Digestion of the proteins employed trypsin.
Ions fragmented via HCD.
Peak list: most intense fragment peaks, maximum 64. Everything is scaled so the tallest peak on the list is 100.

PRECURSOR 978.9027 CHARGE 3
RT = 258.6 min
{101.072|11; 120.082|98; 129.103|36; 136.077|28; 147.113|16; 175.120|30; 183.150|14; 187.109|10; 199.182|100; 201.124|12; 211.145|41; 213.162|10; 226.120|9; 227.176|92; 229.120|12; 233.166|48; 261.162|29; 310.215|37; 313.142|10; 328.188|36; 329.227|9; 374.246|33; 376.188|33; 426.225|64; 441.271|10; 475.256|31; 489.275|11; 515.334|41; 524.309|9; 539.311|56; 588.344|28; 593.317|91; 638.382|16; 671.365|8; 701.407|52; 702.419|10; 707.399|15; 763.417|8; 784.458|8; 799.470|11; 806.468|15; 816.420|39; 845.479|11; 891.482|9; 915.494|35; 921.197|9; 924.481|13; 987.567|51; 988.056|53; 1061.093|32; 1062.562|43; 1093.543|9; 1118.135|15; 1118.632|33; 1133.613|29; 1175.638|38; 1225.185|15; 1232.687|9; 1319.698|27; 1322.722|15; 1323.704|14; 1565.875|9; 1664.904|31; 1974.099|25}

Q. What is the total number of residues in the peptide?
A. Residues: 25.

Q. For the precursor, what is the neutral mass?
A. M = (m/z − 1.00728) × 3 = 2933.686 Da.

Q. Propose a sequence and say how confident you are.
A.
- ILFLDVLFPLVVDKFLFVDADQIVR: 99%

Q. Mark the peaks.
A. Q immonium = 101.07, F immonium = 120.08, y1 = 175.12, internal PL-CO = 183.15, a2 = 199.18, internal LD-CO = 201.12, internal PL = 211.15, internal VL = 213.16, b2 = 227.18, internal LD = 229.12, internal LF-CO = 233.17, internal LF = 261.16, internal PLV = 310.22, internal LDV = 328.19, b3 = 374.25, internal FLD = 376.19, internal LDVL = 441.27, internal FLDV = 475.26, internal LFLD = 489.28, y4 = 515.33, internal PLVVD = 524.31, y6 = 701.41, y7 = 816.42, y8 = 915.49, y17++ = 987.57, y18++ = 1061.09, y9 = 1062.56, y10 = 1175.64, y11 = 1322.72, y14 = 1664.90, y17 = 1974.10

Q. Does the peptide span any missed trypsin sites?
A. After K14; 1 in total.

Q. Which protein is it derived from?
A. UDP-glucose:glycoprotein glucosyltransferase 1 (UGGT1, Q9NYU2), residues 1340 to 1364.